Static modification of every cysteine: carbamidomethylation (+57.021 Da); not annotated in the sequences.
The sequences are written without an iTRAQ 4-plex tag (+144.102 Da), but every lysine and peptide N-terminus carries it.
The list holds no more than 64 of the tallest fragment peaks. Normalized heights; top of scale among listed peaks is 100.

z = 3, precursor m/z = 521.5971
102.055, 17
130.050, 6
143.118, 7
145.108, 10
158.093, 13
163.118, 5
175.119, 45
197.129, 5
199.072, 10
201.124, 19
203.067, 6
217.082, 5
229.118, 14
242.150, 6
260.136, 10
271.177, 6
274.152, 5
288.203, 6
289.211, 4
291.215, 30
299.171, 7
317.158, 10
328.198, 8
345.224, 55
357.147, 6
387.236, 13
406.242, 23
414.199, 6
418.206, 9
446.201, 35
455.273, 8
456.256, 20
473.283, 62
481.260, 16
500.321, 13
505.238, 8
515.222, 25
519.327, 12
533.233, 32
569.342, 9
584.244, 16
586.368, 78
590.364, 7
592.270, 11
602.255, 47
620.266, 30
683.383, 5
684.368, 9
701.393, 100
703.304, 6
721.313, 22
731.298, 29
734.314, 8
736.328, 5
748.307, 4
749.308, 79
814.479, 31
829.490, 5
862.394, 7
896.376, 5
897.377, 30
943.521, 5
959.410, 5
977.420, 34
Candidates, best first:
1) N(deam)GESSELDLQGIR, confident
PTMs: deamidation on N1
Elemental formula: C61[13C]3H107N18[15N]O26
Theoretical neutral mass: 1561.7706 Da
Matched intensity: 80%
Cleavages seen: 12 of 12
Source protein: Protein canopy homolog 2 (Cnpy2, Q9QXT0)
Position in protein: 112-124
Protein's organism: Mus musculus
Precursor neutral mass: 1561.769 Da
Peak labels:
102.055, 17 [imm. E]
130.050, 6 [?]
143.118, 7 [?]
145.108, 10 [cleaved tag]
158.093, 13 [y1-NH3]
163.118, 5 [?]
175.119, 45 [y1]
197.129, 5 [?]
199.072, 10 [internal ES-H2O]
201.124, 19 [internal LD-CO]
203.067, 6 [?]
217.082, 5 [internal ES]
229.118, 14 [internal LD]
242.150, 6 [internal LQ]
260.136, 10 [b1]
271.177, 6 [y2-NH3]
274.152, 5 [?]
288.203, 6 [y2]
289.211, 4 [?]
291.215, 30 [?]
299.171, 7 [internal LQG]
317.158, 10 [b2]
328.198, 8 [y3-NH3]
345.224, 55 [y3]
357.147, 6 [?]
387.236, 13 [?]
406.242, 23 [?]
414.199, 6 [internal DLQG]
418.206, 9 [a3]
446.201, 35 [b3]
455.273, 8 [y4-H2O]
456.256, 20 [y4-NH3]
473.283, 62 [y4]
481.260, 16 [?]
500.321, 13 [?]
505.238, 8 [a4]
515.222, 25 [b4-H2O]
519.327, 12 [?]
533.233, 32 [b4]
569.342, 9 [y5-NH3]
584.244, 16 [?]
586.368, 78 [y5]
590.364, 7 [?]
592.270, 11 [a5]
602.255, 47 [b5-H2O]
620.266, 30 [b5]
683.383, 5 [y6-H2O]
684.368, 9 [y6-NH3]
701.393, 100 [y6]
703.304, 6 [?]
721.313, 22 [a6]
731.298, 29 [b6-H2O]
734.314, 8 [?]
736.328, 5 [?]
748.307, 4 [?]
749.308, 79 [b6]
814.479, 31 [y7]
829.490, 5 [?]
862.394, 7 [b7]
896.376, 5 [?]
897.377, 30 [?]
943.521, 5 [y8]
959.410, 5 [b8-H2O]
977.420, 34 [b8]

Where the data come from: The sample under study is from Mus musculus. Sample details: material: sperm; itraq mix: Cmtm4 knockout and wild type. The protease here was trypsin. Measurements were performed with Q Exactive as the instrument.